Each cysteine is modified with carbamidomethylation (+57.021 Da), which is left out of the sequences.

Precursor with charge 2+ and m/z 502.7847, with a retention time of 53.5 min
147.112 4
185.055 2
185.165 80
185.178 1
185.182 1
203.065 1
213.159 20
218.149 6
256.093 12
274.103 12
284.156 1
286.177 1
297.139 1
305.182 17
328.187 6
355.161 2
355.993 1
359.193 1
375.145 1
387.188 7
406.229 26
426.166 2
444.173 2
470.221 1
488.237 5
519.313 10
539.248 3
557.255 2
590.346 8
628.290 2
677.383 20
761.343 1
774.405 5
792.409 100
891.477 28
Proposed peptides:
1. IVDSAITSAK | 99%
Modified residues: none
Calculated monoisotopic mass: 1003.5550 Da
Matched intensity: 93%
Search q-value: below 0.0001
Taxon: Bdellovibrio bacteriovorus
Fragment matches: {"y1": 147.112, "DS-H2O internal": 185.055, "a2": 185.165, "DS internal": 203.065, "b2": 213.159, "y2": 218.149, "DSA-H2O internal": 256.093, "DSA internal": 274.103, "AIT internal": 286.177, "y3": 305.182, "b3": 328.187, "DSAI internal": 387.188, "y4": 406.229, "y5": 519.313, "y6": 590.346, "y7": 677.383, "y8-H2O": 774.405, "y8": 792.409, "y9": 891.477}

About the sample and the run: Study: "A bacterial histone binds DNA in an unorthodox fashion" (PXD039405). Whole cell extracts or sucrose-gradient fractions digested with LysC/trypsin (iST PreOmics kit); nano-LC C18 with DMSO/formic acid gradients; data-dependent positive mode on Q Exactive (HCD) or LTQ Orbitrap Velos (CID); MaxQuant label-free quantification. Recorded for this sample: organism: Bdellovibrio bacteriovorus; material: cells; extract: whole cell extract; method: Q Exactive, HCD, 120 min gradient. Protease used: trypsin. Tandem mass spectra were obtained by HCD.